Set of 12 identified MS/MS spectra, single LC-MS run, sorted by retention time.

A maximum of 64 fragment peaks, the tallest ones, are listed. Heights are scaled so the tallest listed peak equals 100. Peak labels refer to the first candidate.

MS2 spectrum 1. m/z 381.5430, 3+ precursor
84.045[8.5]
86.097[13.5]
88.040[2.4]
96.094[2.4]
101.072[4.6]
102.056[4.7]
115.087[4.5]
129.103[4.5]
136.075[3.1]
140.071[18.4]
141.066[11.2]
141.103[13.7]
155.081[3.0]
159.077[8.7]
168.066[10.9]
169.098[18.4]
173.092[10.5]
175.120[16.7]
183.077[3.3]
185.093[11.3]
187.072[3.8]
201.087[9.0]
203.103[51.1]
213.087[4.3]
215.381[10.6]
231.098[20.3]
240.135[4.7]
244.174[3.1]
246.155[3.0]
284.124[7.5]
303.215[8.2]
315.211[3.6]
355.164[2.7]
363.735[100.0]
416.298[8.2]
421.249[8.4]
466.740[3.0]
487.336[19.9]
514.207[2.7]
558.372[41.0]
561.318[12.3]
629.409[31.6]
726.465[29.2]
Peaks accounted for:
175.120	y1 +R
303.215	y2 +K
416.298	y3 +I
487.336	y4 +A
244.174	y4++
558.372	y5 +A
629.409	y6 +A
315.211	y6++
726.465	y7 +P
363.735	y7++
421.249	y8++ +D
231.098	b2 +TE
213.087	b2-H2O
284.124	b3-H2O
203.103	a2
141.103	int. PA-CO
159.077	int. AD-CO
169.098	int. PA
173.092	int. EA-CO
183.077	int. EA-H2O
187.072	int. AD
201.087	int. EA
240.135	int. PAA
355.164	int. ADPA
84.045	immonium E-H2O
86.097	immonium L/I
88.040	immonium D
102.056	immonium E
Candidate: TEADPAAAIKR
Match confidence: almost certain
Other possibilities: -

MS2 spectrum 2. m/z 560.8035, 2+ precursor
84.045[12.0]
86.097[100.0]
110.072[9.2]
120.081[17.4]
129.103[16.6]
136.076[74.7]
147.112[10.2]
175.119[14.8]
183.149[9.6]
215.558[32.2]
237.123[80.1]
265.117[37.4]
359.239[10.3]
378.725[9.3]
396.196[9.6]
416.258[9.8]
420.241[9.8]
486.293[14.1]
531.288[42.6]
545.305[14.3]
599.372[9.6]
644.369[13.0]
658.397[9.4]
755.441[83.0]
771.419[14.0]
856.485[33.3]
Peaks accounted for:
175.119	y1 +R
416.258	y4 +LAG
545.305	y5 +E
658.397	y6 +L
755.441	y7 +P
856.485	y8 +T
265.117	b2 +TY
420.241	y8-NH3++
237.123	a2
84.045	immonium E-H2O
86.097	immonium L/I
136.076	immonium Y
Candidate: TYTPLELAGR
Match confidence: almost certain
Other possibilities: -

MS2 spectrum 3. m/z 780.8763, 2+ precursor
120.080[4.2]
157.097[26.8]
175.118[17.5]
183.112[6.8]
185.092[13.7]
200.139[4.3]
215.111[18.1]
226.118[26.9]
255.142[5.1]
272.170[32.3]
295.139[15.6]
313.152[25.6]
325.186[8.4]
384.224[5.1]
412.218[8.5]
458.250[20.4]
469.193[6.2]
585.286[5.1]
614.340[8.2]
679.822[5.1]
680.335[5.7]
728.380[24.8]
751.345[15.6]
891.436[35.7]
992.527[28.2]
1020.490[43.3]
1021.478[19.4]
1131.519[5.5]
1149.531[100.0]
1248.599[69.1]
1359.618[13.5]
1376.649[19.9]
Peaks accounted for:
175.118	y1 +R
272.170	y2 +P
458.250	y3 +W
614.340	y5 +GV
728.380	y6 +N
1020.490	y8 +EY
1149.531	y9 +E
1248.599	y10 +V
1376.649	y11 +Q
185.092	b2 +SP
313.152	b3 +Q
412.218	b4 +V
255.142	y2-NH3
1131.519	y9-H2O
1359.618	y11-NH3
679.822	y11-H2O++
295.139	b3-H2O
157.097	a2
384.224	a4
226.118	int. PQ
325.186	int. PQV
Candidate: SPQVEEYNGVWPR
Match confidence: almost certain
Other possibilities: -

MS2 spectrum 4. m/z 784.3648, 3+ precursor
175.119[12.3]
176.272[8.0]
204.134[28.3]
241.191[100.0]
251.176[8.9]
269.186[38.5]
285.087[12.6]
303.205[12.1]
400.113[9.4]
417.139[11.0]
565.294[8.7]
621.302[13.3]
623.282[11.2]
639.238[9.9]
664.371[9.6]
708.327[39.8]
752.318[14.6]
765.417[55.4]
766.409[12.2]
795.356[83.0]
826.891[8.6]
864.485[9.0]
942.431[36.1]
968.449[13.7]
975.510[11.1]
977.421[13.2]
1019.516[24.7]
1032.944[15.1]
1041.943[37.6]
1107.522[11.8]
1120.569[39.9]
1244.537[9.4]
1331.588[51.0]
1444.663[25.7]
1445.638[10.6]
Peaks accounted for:
204.134	y2 +GK
303.205	y3 +V
565.294	y5 +DF
664.371	y6 +V
765.417	y7 +T
864.485	y8 +V
417.139	b3 +WDD
1244.537	b12
975.510	y9-NH3
Candidate: WDDAGDKAAEQGDQVTVDFVGK
Match confidence: highly likely
Other possibilities: -

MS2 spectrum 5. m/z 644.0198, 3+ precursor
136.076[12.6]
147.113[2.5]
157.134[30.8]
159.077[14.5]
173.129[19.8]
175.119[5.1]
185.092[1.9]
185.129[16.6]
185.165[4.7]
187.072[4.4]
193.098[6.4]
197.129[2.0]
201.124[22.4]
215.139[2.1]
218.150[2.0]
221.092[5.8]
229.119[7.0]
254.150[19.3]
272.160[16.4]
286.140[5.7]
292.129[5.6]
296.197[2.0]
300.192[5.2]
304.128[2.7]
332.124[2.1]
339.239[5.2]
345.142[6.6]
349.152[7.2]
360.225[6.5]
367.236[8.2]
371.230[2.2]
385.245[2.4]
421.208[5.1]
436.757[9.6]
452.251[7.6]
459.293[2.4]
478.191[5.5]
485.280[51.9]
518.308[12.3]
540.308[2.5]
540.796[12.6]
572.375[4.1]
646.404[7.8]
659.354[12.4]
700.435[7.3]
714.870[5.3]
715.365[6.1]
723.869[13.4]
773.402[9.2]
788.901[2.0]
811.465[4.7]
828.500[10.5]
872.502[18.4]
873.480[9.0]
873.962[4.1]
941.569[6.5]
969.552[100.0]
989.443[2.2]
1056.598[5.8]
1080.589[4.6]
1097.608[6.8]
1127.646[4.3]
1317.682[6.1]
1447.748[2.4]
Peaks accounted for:
175.119	y1 +R
518.308	y4 +PVF
646.404	y5 +K
872.502	y7 +PE
436.757	y7++
969.552	y8 +P
485.280	y8++
1097.608	y9 +Q
1317.682	y11 +GY
659.354	y11++
723.869	y12++ +E
773.402	y13++ +V
185.129	b2 +AL
272.160	b3 +S
385.245	b4 +L
1080.589	y9-NH3
540.308	y9-H2O++
540.796	y9-NH3++
714.870	y12-H2O++
715.365	y12-NH3++
254.150	b3-H2O
367.236	b4-H2O
157.134	a2
159.077	int. EG-CO
173.129	int. LS-CO
187.072	int. EG
193.098	int. GY-CO
197.129	int. PV
201.124	int. LS
221.092	int. GY
229.119	int. VE
286.140	int. VEG
292.129	int. YQ
300.192	int. SLV
349.152	int. GYQ
452.251	int. PPEK
478.191	int. EGYQ
136.076	immonium Y
Candidate: ALSLVEGYQPPEKPVFR
Match confidence: almost certain
Other possibilities: -

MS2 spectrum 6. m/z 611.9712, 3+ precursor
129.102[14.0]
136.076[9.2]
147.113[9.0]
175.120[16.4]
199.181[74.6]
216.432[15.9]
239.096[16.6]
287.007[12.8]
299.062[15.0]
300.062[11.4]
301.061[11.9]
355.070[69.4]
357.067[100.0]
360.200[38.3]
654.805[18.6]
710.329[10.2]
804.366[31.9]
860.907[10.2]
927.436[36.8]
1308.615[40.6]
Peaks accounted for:
175.120	y1 +R
360.200	y3 +GQ
927.436	y8
1308.615	y11 +PFH
654.805	y11++
804.366	y14++ +GNQ
860.907	y15++ +I
710.329	y12-NH3++
199.181	a2
Candidate: LIGNQPFHGFTFDGQR
Match confidence: highly likely
Other possibilities: -

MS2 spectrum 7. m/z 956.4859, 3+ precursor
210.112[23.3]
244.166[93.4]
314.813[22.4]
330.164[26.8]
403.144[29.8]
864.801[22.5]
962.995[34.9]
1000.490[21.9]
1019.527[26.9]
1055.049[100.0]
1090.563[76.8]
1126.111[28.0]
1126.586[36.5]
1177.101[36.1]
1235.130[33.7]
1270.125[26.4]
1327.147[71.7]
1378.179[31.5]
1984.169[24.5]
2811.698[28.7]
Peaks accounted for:
244.166	y2 +PK
1000.490	y10
962.995	y19++
1019.527	y20++ +L
1055.049	y21++ +A
1090.563	y22++ +A
1126.111	y23++ +A
1327.147	y27++
330.164	b3 +ITD
403.144	int. TDAD
Candidate: ITDADTAAALIRPGETVATSGFTGSGYPK
Match confidence: highly likely
Other possibilities: -

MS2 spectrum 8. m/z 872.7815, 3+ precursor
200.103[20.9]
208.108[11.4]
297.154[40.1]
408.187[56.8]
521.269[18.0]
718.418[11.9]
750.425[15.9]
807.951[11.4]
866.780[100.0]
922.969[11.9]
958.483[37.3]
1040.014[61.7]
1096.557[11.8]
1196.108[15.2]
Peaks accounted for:
750.425	y15++
807.951	y16++ +D
922.969	y18++ +DD
958.483	y19++ +A
1040.014	y20++ +Y
1096.557	y21++ +L
1196.108	y23++ +AQ
297.154	b3 +QPA
208.108	b2-H2O
408.187	b4-NH3
521.269	b5-NH3
866.780	precursor-H2O+++
200.103	int. AQ
Candidate: QPAQLYADDDAGRAELLASLNASVK
Match confidence: highly likely
Other possibilities: -

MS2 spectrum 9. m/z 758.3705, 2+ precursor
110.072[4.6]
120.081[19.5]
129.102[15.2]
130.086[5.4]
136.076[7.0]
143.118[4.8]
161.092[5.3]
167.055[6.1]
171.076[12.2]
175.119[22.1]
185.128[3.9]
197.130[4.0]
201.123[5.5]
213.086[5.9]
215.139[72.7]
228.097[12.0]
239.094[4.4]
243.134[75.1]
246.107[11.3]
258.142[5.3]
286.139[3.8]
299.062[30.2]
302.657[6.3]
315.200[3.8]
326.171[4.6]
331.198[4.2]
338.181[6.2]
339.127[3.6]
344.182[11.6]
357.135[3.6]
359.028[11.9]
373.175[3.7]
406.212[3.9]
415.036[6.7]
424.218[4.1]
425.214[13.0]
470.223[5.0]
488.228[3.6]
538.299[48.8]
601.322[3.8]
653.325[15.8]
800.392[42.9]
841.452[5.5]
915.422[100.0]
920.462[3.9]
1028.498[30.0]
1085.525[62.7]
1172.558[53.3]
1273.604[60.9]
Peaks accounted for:
175.119	y1 +R
338.181	y2 +Y
425.214	y3 +S
538.299	y4 +L
653.325	y5 +D
800.392	y6 +F
915.422	y7 +D
1028.498	y8 +I
1085.525	y9 +G
1172.558	y10 +S
1273.604	y11 +T
243.134	b2 +LE
344.182	b3 +T
601.322	b6 +SGI
326.171	b3-H2O
470.223	b5-H2O
215.139	a2
201.123	int. LS
228.097	int. TSG-H2O
246.107	int. TSG
258.142	int. SGI
286.139	int. GID
120.081	immonium F
136.076	immonium Y
Candidate: LETSGIDFDLSYR
Match confidence: almost certain
Other possibilities: -

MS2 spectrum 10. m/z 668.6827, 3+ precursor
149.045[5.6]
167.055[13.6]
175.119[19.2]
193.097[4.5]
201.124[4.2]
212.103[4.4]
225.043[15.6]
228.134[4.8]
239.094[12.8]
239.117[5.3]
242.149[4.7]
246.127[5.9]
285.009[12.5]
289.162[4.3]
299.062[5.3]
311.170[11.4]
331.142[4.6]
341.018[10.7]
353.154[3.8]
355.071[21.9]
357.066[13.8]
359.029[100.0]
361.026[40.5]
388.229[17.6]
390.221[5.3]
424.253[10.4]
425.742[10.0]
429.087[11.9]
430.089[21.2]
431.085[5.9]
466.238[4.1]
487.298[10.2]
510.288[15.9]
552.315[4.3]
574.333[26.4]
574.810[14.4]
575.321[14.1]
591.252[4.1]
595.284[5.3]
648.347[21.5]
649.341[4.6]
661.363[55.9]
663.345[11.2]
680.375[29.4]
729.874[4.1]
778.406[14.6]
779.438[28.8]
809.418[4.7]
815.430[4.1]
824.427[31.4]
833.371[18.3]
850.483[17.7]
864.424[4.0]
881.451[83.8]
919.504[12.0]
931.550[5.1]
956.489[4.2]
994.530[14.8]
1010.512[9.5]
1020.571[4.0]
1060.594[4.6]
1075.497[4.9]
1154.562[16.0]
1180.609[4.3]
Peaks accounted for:
175.119	y1 +R
289.162	y2 +N
388.229	y3 +V
487.298	y4 +V
574.333	y5 +S
661.363	y6 +S
824.427	y7 +Y
881.451	y8 +G
994.530	y9 +L
1154.562	y10 +C(+57.02)
212.103	b2 +NP
311.170	b3 +V
424.253	b4 +L
552.315	b5 +Q
680.375	b6 +Q
779.438	b7 +V
850.483	b8 +A
1010.512	b9 +C(+57.02)
1180.609	b11 +LG
864.424	y8-NH3
663.345	b6-NH3
228.134	int. QV
242.149	int. LQ
331.142	int. VAC(+57.02)
Candidate: NPVLQQVAC(+57.02)LGYSSVVNR
Match confidence: almost certain
Other possibilities: -

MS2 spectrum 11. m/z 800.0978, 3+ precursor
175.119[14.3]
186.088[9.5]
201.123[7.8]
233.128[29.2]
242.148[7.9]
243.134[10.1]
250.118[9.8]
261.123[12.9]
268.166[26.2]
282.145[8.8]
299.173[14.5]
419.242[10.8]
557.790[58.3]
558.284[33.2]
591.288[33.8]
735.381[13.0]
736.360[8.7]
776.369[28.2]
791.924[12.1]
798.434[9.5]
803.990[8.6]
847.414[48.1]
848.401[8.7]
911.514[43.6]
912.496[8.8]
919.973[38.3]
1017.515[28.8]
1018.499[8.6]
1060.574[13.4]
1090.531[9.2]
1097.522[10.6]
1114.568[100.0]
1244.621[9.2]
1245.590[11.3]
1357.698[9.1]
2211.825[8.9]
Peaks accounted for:
175.119	y1 +R
419.242	y3 +IM
591.288	y5 +GD
776.369	y7 +NA
847.414	y8 +A
1017.515	y10 +GI
1114.568	y11 +P
557.790	y11++
242.148	b3 +LGA
798.434	b9
911.514	b10 +I
1097.522	y11-NH3
735.381	y14-H2O++
791.924	y15-H2O++
186.088	int. AN
233.128	int. PY-CO
243.134	int. IE
261.123	int. PY
268.166	int. GIP
299.173	int. IAN
Candidate: LGAAVIESGIPYLPGIANAGDIMR
Match confidence: highly likely
Other possibilities: -

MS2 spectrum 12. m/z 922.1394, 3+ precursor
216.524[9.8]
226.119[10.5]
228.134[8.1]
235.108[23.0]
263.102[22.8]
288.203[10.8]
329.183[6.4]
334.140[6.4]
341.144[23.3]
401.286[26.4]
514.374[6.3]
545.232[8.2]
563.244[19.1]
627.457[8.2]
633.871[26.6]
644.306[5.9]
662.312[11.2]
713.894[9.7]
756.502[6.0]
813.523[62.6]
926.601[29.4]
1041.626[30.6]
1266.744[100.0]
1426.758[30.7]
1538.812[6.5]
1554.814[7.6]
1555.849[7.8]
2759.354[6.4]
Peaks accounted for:
288.203	y2 +IR
401.286	y3 +I
514.374	y4 +I
627.457	y5 +L
756.502	y6 +E
813.523	y7 +G
926.601	y8 +L
1041.626	y9 +D
1266.744	y11 +PQ
633.871	y11++
1426.758	y12 +C(+57.02)
713.894	y12++
1554.814	y13 +Q
263.102	b2 +DF
334.140	b3 +A
563.244	b6 +TGA
662.312	b7 +V
545.232	b6-H2O
644.306	b7-H2O
235.108	a2
226.119	int. PQ
228.134	int. VQ
329.183	int. TVQ
341.144	int. PQD
Candidate: DFATGAVGQYTVQC(+57.02)PQDLGELIIIR
Match confidence: almost certain
Other possibilities: -

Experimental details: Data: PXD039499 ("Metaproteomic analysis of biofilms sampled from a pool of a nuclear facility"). Biofilms were scraped from the walls of a nuclear facility storage pool at four locations. Each sample was analysed once by metaproteomics to identify taxa and compare the functions of the two main genera. Bead-beating extraction, short SDS-PAGE band, reduction and alkylation, trypsin digestion; nanoLC on C18, 60 min gradient, Q Exactive HF data-dependent top20. Recorded for this sample: organism: biofilm bacterial community (Sphingomonas, Caulobacter, Acidovorax); material: biofilm scraped from pool wall; setting: storage pool for radioactive materials in a nuclear facility. The digestion used trypsin. MS used: Q Exactive HF.